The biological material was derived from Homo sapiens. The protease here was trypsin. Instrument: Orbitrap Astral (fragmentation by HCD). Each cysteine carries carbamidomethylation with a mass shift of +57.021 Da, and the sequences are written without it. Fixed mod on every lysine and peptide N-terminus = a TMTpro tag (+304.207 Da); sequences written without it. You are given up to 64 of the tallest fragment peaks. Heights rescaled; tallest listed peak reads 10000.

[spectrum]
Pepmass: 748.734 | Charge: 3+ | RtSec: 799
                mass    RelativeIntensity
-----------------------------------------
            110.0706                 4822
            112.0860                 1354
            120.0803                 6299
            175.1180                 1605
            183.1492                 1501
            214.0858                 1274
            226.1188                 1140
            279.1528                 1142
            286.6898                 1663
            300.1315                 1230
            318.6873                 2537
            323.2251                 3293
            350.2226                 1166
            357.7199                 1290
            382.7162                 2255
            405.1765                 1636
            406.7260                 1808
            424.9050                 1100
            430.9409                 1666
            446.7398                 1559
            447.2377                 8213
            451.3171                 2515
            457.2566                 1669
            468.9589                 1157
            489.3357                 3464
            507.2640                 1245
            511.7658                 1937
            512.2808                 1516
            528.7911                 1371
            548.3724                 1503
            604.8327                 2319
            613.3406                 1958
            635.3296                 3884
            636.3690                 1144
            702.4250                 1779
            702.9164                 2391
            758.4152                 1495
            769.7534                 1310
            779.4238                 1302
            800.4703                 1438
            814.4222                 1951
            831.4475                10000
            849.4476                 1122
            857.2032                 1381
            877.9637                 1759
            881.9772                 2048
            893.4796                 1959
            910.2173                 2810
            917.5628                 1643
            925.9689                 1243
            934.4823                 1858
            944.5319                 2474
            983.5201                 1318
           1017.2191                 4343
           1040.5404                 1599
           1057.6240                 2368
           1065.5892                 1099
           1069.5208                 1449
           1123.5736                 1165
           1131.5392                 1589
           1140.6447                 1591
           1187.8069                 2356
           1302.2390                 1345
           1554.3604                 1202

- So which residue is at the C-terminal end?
  Residue: arginine (R).

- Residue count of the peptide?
  Peptide length = 17 residues.

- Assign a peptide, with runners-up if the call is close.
  LAM(ox)QEFM(ox)ILPVGAANFR (secure, 99%)

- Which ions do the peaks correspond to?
  831.4475 -> y8, 120.0803 -> F immonium, 635.3296 -> y6, 489.3357 -> b2, 944.5319 -> y9, 1057.6240 -> y10, 893.4796 -> b5, 814.4222 -> y8-NH3, 405.1765 -> QEF internal, 175.1180 -> y1, 1040.5404 -> b6, 112.0860 -> R-NH3 immonium, 507.2640 -> y4, 1123.5736 -> b7-CH4SO, 636.3690 -> b3

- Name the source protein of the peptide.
  Alpha-enolase (ENO1, P06733), residues 163 to 179.